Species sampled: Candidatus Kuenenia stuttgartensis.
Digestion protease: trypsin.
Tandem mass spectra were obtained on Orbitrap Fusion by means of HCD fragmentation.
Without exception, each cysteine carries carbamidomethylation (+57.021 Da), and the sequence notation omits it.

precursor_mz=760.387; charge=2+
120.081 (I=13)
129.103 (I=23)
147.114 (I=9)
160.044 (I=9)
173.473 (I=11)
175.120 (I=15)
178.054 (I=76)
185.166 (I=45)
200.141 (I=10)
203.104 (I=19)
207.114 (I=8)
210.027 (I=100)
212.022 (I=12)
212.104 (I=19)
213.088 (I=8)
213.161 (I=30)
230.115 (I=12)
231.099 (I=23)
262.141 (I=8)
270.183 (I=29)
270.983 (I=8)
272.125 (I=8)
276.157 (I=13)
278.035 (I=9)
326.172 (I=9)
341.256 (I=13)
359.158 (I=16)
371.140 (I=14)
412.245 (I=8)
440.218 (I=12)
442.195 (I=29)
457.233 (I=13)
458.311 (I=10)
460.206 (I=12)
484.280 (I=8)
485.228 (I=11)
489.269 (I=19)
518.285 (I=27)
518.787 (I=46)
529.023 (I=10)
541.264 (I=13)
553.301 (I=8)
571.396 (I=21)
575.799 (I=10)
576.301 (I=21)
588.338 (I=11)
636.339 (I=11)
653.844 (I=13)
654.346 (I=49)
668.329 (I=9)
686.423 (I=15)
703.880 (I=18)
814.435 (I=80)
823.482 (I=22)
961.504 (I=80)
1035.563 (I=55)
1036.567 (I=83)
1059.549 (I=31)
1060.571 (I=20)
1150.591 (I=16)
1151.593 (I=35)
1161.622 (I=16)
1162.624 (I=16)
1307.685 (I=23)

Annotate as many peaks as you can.
- 147.114: y1 +K
- 262.141: y2 +D
- 489.269: y4 +NI
- 588.338: y5 +V
- 814.435: y7 +PE
- 961.504: y8 +F
- 1060.571: y9 +V
- 1161.622: y10 +T
- 231.099: b2 +TE
- 359.158: b3 +Q
- 460.206: b4 +T
- 129.103: y1-H2O
- 636.339: y11-H2O 2+
- 213.088: b2-H2O
- 442.195: b4-H2O
- 541.264: b5-H2O
- 203.104: a2
- 326.172: int PEV
- 440.218: int PEVN
- 553.301: int PEVNI
- 668.329: int PEVNID
- 120.081: Imm-F
- 1162.624: y10 iso1

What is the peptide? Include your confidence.
TEQTVFPEVNIDK (0.99)

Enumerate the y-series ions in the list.
y1, y2, y4, y5, y7, y8, y9 and y10.

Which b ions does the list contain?
b2, b3 and b4.